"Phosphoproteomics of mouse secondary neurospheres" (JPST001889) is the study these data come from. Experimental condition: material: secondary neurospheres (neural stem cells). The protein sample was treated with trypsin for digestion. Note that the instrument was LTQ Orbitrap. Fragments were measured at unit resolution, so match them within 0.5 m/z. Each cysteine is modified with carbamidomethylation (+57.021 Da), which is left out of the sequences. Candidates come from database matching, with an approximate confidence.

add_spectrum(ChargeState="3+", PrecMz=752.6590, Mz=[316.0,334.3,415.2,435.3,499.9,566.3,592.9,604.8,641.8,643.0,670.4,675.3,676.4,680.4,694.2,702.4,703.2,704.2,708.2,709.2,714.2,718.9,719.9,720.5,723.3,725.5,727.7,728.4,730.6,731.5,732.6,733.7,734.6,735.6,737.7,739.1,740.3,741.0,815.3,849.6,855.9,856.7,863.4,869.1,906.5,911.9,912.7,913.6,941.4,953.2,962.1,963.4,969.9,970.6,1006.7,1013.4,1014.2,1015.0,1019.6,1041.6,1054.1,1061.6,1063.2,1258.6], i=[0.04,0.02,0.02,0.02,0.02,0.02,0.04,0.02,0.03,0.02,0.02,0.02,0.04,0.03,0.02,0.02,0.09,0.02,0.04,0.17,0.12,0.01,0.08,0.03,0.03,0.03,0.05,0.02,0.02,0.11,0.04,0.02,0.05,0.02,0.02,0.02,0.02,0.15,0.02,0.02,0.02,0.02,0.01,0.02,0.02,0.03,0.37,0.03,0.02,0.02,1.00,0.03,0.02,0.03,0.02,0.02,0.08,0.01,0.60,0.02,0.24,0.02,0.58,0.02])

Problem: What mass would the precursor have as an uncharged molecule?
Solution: First m/z − 1.00728, then × 3: 2254.955 Da.

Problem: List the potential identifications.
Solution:
1) KPKQEEEEWT(+79.97)DDDLVDSL (99%)

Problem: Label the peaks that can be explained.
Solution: 962.1 is b15^2+, 1019.6 is b16^2+, 1063.2 is b17^2+, 912.7 is b14^2+, 1054.1 is b17-18^2+, 709.2 is b17^3+, 741.0 is b11^2+, 703.2 is b17-18^3+, 1014.2 is b17-98^2+, 676.4 is b17-98^3+, 592.9 is b9^2+, 723.3 is b6-17, 970.6 is b16-98^2+, 740.3 is b6, 855.9 is b13^2+

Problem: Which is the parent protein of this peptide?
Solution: Cyclin-H (Ccnh, Q61458), residues 306 to 323.

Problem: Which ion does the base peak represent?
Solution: At m/z 962.1: b15^2+, corresponding to the first 15 residues (KPKQEEEEWTDDDLV), charge 2+.

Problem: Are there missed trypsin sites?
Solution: 1 skipped, after K3.